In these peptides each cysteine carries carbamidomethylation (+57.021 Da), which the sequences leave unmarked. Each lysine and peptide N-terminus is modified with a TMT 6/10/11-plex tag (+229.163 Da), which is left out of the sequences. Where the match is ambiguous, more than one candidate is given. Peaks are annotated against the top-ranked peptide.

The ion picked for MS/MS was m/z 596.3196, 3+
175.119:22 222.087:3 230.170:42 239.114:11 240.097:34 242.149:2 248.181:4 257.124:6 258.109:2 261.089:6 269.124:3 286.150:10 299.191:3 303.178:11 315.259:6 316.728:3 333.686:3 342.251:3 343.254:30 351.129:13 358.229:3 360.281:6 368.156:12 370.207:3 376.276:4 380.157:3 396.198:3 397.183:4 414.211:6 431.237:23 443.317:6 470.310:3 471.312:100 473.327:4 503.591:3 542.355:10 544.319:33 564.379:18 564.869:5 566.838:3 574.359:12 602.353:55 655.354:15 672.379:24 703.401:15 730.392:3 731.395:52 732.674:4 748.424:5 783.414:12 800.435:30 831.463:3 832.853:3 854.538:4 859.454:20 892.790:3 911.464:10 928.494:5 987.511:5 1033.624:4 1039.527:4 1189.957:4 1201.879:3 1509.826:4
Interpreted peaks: 175.119 [y1], 303.178 [y2], 431.237 [y3], 544.319 [y4], 672.379 [y5], 800.435 [y6], 928.494 [y7], 343.254 [b1], 471.312 [b2], 602.353 [b3], 731.395 [b4], 859.454 [b5], 987.511 [b6], 286.150 [y2-NH3], 414.211 [y3-NH3], 655.354 [y5-NH3], 783.414 [y6-NH3], 911.464 [y7-NH3], 1039.527 [y8-NH3], 315.259 [a1], 443.317 [a2], 574.359 [a3], 703.401 [a4], 831.463 [a5], 240.097 [int(EQ-H2O)], 242.149 [int(QL)], 257.124 [int(QQ)], 258.109 [int(EQ)], 261.089 [int(ME)], 370.207 [int(QQL)], 230.170 [cleaved tag]
Proposed peptide: LQMEQQQQLQQR, 0.99
PTMs: only the fixed ones | Chemical formula: C71[13C]4H128N23[15N]O24S | Calculated mass: 1785.9359 Da | Precursor error: +0.6 ppm | From protein: Mitochondrial import receptor subunit TOM22 homolog (TOMM22, Q9NS69) | Position in protein: 106-117 | Protein's organism: Homo sapiens | Order not shown by the fragments: none

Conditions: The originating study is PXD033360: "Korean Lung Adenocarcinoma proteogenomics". Derived from Homo sapiens. Sample conditions: material: lung tissue; clinical group: never-smoker lung adenocarcinoma without EGFR or ALK alteration; extract: tryptic peptides, high-pH reversed-phase fraction, global proteome; fraction: 12. Digestion protease: trypsin. The measurements used Q Exactive as the mass spectrometer and HCD for fragmentation.